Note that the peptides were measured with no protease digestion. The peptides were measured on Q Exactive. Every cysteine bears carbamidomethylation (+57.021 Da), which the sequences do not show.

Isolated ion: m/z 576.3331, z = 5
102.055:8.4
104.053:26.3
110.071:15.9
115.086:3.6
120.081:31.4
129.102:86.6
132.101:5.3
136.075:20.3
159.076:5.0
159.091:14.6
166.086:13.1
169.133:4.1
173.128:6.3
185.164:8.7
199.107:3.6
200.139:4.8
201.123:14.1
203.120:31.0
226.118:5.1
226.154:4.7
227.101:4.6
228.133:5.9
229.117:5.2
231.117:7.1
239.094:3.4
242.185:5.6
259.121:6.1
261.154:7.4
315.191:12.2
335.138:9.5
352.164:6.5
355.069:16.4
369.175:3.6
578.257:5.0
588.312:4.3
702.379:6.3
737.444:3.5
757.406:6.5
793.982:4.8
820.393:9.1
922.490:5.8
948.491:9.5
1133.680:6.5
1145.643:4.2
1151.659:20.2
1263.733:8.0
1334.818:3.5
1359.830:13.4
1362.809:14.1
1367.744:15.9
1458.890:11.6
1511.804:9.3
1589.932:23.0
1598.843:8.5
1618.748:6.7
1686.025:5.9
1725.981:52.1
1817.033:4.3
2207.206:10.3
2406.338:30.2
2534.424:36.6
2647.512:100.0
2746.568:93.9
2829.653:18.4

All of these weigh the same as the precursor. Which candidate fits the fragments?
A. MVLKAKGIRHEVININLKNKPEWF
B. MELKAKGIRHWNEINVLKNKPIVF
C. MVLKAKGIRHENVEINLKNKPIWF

Answer: A
Ion matches (b and y): 16 for A, 2 for B and 9 for C.

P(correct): 99%
Labelled peaks:
y1 166.09
y2 352.16
y4 578.26
y6 820.39
y7 948.49
y9++ 588.31
y18 2207.21
y20 2406.34
y21 2534.42
y22 2647.51
y23 2746.57
b2 231.12
b11 1263.73
b12 1362.81
b14 1589.93
b16 1817.03
b4-NH3++ 228.13
a2 203.12
int(PE-CO) 199.11
int(KA) 200.14
int(EV-CO) 201.12
int(KP) 226.15
int(PE) 227.10
int(EV) 229.12
int(LK) 242.19
imm. E 102.06
imm. M 104.05
imm. H 110.07
imm. F 120.08
imm. W 159.09